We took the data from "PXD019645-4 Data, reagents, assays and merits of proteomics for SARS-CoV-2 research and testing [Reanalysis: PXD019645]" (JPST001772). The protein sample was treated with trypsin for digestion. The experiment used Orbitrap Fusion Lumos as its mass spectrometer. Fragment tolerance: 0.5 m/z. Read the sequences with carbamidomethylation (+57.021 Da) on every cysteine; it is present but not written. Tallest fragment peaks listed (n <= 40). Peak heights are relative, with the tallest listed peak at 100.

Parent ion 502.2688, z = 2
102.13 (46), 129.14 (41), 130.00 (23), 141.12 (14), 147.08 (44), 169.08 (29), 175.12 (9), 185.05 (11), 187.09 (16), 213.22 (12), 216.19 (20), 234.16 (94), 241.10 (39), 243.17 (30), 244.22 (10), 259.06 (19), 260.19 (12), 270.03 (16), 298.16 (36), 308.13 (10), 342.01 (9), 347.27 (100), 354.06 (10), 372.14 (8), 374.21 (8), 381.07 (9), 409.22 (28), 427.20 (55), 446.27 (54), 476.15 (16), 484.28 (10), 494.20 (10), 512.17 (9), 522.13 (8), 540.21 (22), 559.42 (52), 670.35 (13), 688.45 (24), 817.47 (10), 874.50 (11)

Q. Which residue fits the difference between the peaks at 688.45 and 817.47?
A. The observed gap, 129.02, agrees with the residue mass of glutamate (E), 129.04.

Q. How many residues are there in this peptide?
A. The peptide has 9 residues.

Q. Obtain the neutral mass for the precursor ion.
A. 1002.523 Da. Working: subtract the proton mass 1.00728 from the m/z, then multiply by 2.

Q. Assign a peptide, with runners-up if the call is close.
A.
1. EGEELVLSK - very high

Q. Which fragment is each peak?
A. 347.27: y3+ | 234.16: y2+ | 427.20: b4-H2O+ | 446.27: y4+ | 559.42: y5+ | 102.13: a1+ | 147.08: y1+ | 129.14: y1-H2O+ | 298.16: b3-H2O+ | 169.08: b2-H2O+ | 409.22: y7++ | 688.45: y6+ | 540.21: b5-H2O+ | 216.19: y2-H2O+ | 187.09: b2+ | 874.50: y8+ | 817.47: y7+

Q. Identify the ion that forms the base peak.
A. m/z 347.27 is assigned as y3+, that is, the last 3 residues (LSK), charge 1+.

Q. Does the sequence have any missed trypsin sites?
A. Count: 0.

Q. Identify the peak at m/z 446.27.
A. m/z 446.27 represents y4+, namely the last 4 residues (VLSK), charge 1+.

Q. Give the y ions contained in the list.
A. y1, y2, y3, y4, y5, y6, y7 and y8.